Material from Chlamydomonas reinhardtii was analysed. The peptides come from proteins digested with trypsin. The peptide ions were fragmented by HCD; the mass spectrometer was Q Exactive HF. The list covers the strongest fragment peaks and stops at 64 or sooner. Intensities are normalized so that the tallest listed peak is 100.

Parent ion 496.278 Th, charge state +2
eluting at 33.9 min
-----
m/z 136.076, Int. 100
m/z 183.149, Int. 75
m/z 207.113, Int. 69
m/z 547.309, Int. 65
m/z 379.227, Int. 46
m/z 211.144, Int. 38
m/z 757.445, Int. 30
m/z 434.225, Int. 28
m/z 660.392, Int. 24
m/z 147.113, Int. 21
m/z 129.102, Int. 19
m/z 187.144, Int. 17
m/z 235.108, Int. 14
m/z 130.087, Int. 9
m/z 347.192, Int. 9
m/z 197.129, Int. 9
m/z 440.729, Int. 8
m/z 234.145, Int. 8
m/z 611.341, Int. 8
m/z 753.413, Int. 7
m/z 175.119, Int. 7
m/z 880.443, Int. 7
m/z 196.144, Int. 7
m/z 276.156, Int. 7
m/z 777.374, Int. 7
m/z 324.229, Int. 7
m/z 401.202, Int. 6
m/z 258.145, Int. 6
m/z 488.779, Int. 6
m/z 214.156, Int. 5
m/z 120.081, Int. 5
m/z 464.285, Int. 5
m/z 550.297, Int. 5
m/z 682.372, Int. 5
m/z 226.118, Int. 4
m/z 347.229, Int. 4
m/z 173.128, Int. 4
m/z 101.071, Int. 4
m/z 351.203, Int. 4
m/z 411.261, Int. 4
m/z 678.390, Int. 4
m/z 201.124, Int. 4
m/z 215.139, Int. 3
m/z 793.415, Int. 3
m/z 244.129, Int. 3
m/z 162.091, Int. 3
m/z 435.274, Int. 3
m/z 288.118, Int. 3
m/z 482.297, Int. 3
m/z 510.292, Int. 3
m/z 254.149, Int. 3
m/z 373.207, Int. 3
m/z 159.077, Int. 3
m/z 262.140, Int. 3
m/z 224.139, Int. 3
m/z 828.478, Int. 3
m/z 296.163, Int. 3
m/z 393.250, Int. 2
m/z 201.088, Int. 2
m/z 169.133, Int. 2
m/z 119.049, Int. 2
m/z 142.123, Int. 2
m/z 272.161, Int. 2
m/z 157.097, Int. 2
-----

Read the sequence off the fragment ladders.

The precursor has m/z 496.278 and charge 2+, which gives a neutral mass of 990.541 Da.

Start at 19.018 (water plus a proton) and follow the y series from the C-terminus:
y1 147.113: +128.095 = K
y2 276.156: +129.043 = E
y3 347.192: +71.036 = A
y4 434.225: +87.033 = S
y5 547.309: +113.084 = L/I
y6 660.392: +113.083 = L/I
y7 757.445: +97.053 = P
y8 828.478: +71.033 = A
MH+ minus the last y ion: 163.07 = Y

The matching sequence is YAPIISAEK, which has a calculated mass of 990.539 Da. The ladders do not distinguish L from I.

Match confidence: high, 99%
Ions assigned: 129.102 y1-H2O, 130.087 y1-NH3, 136.076 imm Y, 147.113 y1, 159.077 internal SA, 173.128 internal IS-CO, 183.149 internal PI-CO, 201.088 internal AE, 201.124 internal IS, 207.113 a2, 211.144 internal PI, 235.108 b2, 254.149 internal ISA-H2O, 258.145 y2-H2O, 272.161 internal ISA, 276.156 y2, 288.118 internal SAE, 324.229 internal PII, 347.192 y3, 379.227 y7++, 401.202 internal ISAE, 411.261 internal PIIS, 434.225 y4, 482.297 internal PIISA, 547.309 y5, 611.341 internal PIISAE, 660.392 y6, 757.445 y7, 828.478 y8